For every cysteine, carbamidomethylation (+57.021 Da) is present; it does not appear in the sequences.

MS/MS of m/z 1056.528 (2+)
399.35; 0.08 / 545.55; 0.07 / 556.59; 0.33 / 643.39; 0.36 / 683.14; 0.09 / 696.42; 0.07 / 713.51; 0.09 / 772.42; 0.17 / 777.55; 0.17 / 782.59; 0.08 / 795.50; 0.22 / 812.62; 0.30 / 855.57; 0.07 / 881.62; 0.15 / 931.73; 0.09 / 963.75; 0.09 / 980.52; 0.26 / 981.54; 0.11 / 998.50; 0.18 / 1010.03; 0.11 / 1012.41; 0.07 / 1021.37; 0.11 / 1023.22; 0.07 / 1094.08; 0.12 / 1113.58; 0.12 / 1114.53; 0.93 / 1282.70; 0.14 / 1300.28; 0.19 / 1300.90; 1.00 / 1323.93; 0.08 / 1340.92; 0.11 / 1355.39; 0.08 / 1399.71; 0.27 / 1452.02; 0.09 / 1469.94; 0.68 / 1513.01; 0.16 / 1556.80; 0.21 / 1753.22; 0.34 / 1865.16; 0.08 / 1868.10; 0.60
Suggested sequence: VLSNWIVSVDNLESPVDPE (very high)
Modified residues: none | Calculated monoisotopic mass: 2111.0423 Da | Share of listed intensity explained: 82% | Bonds covered: 10 of 18 | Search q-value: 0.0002 | Protein: Sulfite reductase [NADPH] subunit beta (sir1, Q1K9C2) | Observed mass: 2111.041 Da
Peak annotations: y5 (556.59) | y6 (643.39) | b6-NH3 (696.42) | b6 (713.51) | y7 (772.42) | b7-NH3 (795.50) | b7 (812.62) | b8-H2O (881.62) | b9-H2O (980.52) | b9-H2O+i (981.54) | b9 (998.50) | b10 (1113.58) | y10 (1114.53) | y12-H2O (1282.70) | y12 (1300.90) | b12-NH3 (1323.93) | b12 (1340.92) | y13 (1399.71) | b13-H2O (1452.02) | b13 (1469.94) | y14 (1513.01) | b14 (1556.80) | b16 (1753.22) | b17 (1868.10)

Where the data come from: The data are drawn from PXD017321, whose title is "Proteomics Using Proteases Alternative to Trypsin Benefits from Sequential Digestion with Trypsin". Organism(s): Schizosaccharomyces pombe OY26. The sample: strain: oy26; material: whole cell lysate; extract: in-gel digest with GluC. Protease for the digest: Glu-C. Acquisition: CID on LTQ Orbitrap Elite. Low-resolution MS/MS; allow 0.5 m/z on fragment masses.